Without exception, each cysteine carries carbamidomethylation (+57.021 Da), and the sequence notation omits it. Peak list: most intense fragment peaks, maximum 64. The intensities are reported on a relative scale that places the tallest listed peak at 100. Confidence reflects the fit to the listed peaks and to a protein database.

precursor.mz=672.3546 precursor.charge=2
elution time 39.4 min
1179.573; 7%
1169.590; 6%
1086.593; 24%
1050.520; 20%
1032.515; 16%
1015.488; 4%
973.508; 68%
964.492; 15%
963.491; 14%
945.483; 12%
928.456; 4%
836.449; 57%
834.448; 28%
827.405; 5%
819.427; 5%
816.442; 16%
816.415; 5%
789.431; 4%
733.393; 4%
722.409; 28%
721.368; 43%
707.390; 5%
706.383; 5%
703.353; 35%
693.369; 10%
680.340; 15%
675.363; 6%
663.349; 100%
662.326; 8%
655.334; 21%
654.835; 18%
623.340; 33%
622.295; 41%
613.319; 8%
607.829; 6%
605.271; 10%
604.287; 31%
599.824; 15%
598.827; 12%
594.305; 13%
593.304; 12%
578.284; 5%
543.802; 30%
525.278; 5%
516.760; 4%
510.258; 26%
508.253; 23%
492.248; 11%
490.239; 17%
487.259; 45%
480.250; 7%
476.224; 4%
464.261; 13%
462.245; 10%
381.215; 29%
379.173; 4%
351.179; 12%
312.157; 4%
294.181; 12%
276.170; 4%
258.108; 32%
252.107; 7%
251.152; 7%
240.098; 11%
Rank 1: EQIHNVIESFK - 0.99
Calculated monoisotopic mass: 1342.6881 Da
Precursor error: +4.9 ppm
Share of listed intensity explained: 82%
Bond coverage: 9 of 10
Observed mass: 1342.695 Da
Order not fixed by the main ion series: F10-K11
Explained peaks:
b2-H2O	240.098
int. IH	251.152
int. HN	252.107
b2	258.108
y2-H2O	276.170
y2	294.181
int. HNV	351.179
y3	381.215
int. IHNV	464.261
y8++	487.259
b4-H2O	490.239
y4-H2O	492.248
b4	508.253
y4	510.258
b9-H2O++	516.760
y9++	543.802
y10-H2O++	598.827
b5-H2O	604.287
b5-NH3	605.271
y10++	607.829
b5	622.295
y5	623.340
p-H2O++	663.349
a6	693.369
b6-H2O	703.353
b6	721.368
y6	722.409
b7-H2O	816.442
y7-NH3	819.427
b7	834.448
y7	836.449
b8-H2O	945.483
b8	963.491
b8 13C	964.492
y8	973.508
b9-H2O	1032.515
b9	1050.520
y9	1086.593
b10-H2O	1179.573

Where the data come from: Species sampled: Adineta vaga. The sample: material: whole animal soluble protein extract. The digesting enzyme was trypsin. Data were collected on timsTOF Pro.